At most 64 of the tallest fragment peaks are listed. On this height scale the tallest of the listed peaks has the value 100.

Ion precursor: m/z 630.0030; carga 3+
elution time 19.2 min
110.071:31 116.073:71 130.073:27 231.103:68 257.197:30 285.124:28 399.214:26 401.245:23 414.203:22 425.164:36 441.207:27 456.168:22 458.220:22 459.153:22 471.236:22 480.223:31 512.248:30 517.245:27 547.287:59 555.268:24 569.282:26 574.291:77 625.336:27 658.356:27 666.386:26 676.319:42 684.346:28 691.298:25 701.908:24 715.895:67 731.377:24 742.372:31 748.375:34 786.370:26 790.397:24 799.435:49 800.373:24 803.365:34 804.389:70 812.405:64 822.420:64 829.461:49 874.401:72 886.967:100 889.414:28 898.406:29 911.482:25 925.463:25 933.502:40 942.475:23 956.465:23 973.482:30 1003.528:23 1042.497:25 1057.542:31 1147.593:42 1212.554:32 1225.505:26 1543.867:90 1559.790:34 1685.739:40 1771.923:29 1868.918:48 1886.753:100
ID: TRAAFNSGKVDIVAINDP (0.90)
Modified residues: none | Formula: C82H134N24O27 | Mass error: +1.1 ppm | Matched intensity: 24% | Cleavages seen: 8 of 17 | Species: Homo sapiens | Order not shown by the fragments: T1-A3, A4-S7, G8-K9, V10-D11, I12-A14
Matched peaks: internal AIND = 414.203; y4 = 458.220; b11^2 = 574.291; b14^2 = 715.895; b7 = 748.375; b16^2 = 829.461; b17^2 = 886.967; b9 = 933.502; b11 = 1147.593; b15 = 1543.867; y15 = 1559.790

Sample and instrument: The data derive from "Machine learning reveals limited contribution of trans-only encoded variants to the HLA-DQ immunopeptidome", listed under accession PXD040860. Taxonomy: Homo sapiens. The sample: run type: fraction series; strain: IHW09052; material: HLA-homozygous B lymphoblastoid cells; medium: RPMI with 15% fetal bovine serum and sodium pyruvate; extract: HLA-DQ-bound peptides (SPVL3 antibody affinity eluate); fraction: RP-HPLC fraction 21. These are peptides measured without any protease digest. Instrument = TripleTOF 5600.